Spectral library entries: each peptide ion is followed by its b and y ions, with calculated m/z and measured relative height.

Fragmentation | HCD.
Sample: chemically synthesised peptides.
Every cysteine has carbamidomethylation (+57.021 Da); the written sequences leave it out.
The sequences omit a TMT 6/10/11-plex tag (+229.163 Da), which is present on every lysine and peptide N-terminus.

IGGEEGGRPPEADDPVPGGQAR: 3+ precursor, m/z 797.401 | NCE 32
mz 175.119 intensity 50 = y1
mz 293.159 intensity 10 = y6++
mz 343.254 intensity 60 = b1
mz 400.276 intensity 10 = b2
mz 493.267 intensity 170 = b8++
mz 585.310 intensity 70 = y6
mz 586.340 intensity 40 = b4
mz 654.841 intensity 60 = b11++
mz 690.359 intensity 10 = b12++
mz 703.339 intensity 60 = y14++
mz 715.382 intensity 40 = b5
mz 747.873 intensity 280 = b13++
mz 781.432 intensity 750 = y8
mz 805.386 intensity 1000 = b14++
mz 829.425 intensity 10 = b7
mz 838.411 intensity 60 = y17++
mz 853.913 intensity 30 = b15++
mz 896.458 intensity 100 = y9
mz 902.932 intensity 40 = y18++
mz 903.447 intensity 130 = b16++
mz 985.526 intensity 20 = b8
mz 995.964 intensity 10 = y20++
mz 1024.475 intensity 90 = y21++
mz 1073.024 intensity 20 = b20++
mz 1082.522 intensity 20 = y11
mz 1108.543 intensity 20 = b21++
mz 1405.671 intensity 50 = y14

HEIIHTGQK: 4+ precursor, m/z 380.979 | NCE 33
mz 184.118 intensity 420 = b1++
mz 248.639 intensity 200 = b2++
mz 252.671 intensity 30 = y2++
mz 287.171 intensity 180 = b5+++
mz 305.182 intensity 150 = b3++
mz 320.854 intensity 50 = b6+++
mz 339.861 intensity 70 = b7+++
mz 361.724 intensity 40 = b4++
mz 367.229 intensity 620 = b1
mz 376.276 intensity 1000 = y1
mz 400.235 intensity 160 = y5++
mz 430.253 intensity 180 = b5++
mz 456.777 intensity 50 = y6++
mz 496.272 intensity 430 = b2
mz 504.334 intensity 320 = y2
mz 509.288 intensity 90 = b7++
mz 561.356 intensity 430 = y3
mz 573.317 intensity 30 = b8++
mz 577.840 intensity 30 = y8++
mz 609.356 intensity 500 = b3
mz 662.403 intensity 240 = y4
mz 722.440 intensity 410 = b4
mz 799.462 intensity 50 = y5

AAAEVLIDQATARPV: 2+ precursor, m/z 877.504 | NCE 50
mz 215.139 intensity 490 = y2
mz 301.207 intensity 740 = b1
mz 371.240 intensity 60 = y3
mz 372.244 intensity 620 = b2
mz 442.277 intensity 60 = y4
mz 443.282 intensity 490 = b3
mz 543.325 intensity 30 = y5
mz 572.324 intensity 1000 = b4
mz 614.362 intensity 20 = y6
mz 671.393 intensity 470 = b5
mz 742.421 intensity 120 = y7
mz 784.477 intensity 200 = b6
mz 897.561 intensity 10 = b7
mz 1012.588 intensity 30 = b8
mz 1083.616 intensity 10 = y10